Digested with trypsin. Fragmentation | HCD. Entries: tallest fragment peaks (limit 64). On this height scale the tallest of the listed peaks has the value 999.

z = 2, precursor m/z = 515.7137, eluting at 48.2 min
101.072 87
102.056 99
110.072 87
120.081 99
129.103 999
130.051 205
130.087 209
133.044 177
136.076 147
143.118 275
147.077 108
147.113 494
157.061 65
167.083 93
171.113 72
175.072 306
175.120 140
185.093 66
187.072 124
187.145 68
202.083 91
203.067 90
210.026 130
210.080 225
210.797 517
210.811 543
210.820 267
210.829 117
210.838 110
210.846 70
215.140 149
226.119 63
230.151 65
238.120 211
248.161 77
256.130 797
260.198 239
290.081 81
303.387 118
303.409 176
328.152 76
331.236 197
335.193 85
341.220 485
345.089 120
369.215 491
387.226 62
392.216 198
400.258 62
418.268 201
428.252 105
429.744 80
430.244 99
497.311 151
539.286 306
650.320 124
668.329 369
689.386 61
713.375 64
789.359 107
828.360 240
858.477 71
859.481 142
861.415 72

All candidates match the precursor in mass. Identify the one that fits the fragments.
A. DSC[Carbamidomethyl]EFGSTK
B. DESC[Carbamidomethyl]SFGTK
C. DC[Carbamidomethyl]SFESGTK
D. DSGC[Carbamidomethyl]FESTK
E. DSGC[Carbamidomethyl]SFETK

A fits best. For the b and y ions, the match counts are 8 for A, 3 for B, 4 for C, 5 for D and 4 for E.

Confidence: high
Peak identities: 102.056 is imm(E); 120.081 is imm(F); 129.103 is y1-H2O; 130.087 is y1-NH3; 133.044 is imm(C(cam)); 147.113 is y1; 175.072 is a2; 203.067 is b2; 230.151 is y2-H2O; 248.161 is y2; 335.193 is y3; 345.089 is b3-H2O; 392.216 is y4; 539.286 is y5; 650.320 is y6-H2O; 668.329 is y6; 828.360 is y7